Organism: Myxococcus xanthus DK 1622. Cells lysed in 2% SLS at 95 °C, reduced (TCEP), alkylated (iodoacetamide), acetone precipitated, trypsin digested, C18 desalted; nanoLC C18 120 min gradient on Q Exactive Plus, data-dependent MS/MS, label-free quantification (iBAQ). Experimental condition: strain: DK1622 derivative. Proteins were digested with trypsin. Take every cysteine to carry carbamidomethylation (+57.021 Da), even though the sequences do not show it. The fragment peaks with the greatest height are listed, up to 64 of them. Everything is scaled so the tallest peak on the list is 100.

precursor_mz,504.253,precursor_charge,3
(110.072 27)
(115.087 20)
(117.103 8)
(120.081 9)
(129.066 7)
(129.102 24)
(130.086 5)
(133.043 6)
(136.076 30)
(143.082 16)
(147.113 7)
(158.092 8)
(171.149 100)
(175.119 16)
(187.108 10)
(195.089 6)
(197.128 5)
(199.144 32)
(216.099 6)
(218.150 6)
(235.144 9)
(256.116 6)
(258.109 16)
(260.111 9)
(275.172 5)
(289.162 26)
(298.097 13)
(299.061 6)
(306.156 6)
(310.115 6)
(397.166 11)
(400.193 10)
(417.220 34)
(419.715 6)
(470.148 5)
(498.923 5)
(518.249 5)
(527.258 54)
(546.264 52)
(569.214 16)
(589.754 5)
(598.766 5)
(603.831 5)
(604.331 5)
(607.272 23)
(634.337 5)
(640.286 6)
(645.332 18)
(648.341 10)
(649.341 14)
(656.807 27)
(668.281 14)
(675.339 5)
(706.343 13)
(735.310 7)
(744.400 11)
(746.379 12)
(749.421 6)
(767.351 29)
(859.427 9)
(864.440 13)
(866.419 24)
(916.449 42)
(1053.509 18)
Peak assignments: y1 +R = 175.119, y3 +GG = 289.162, y4 +Q = 417.220, y5 +E = 546.264, y6 +V = 645.332, y7 +V = 744.400, y8 +D = 859.427, y9 +G = 916.449, y10 +H = 1053.509, y10(2+) = 527.258, y11(2+) +C = 607.272, y12(2+) +V = 656.807, y13(2+) +V = 706.343, b2 +VV = 199.144, b7 = 767.351, b8 +V = 866.419, y1-17 = 158.092, y4-17 = 400.193, y10-18(2+) = 518.249, a2 = 171.149, int. HG = 195.089, int. EQ = 258.109, int. CH = 298.097, int. HGD = 310.115, int. VCH = 397.166, int. CHGD = 470.148, immonium H = 110.072, immonium C(cam) = 133.043
Sequence: VVVCHGDVVEQGGR
Confidence: 99%
Calculated mass: 1509.7358 Da | Matched intensity: 66% | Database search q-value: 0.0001 | Protein match: DUF4336 domain-containing protein (MXAN_6654, Q1CXV2) | Protein positions: 201-214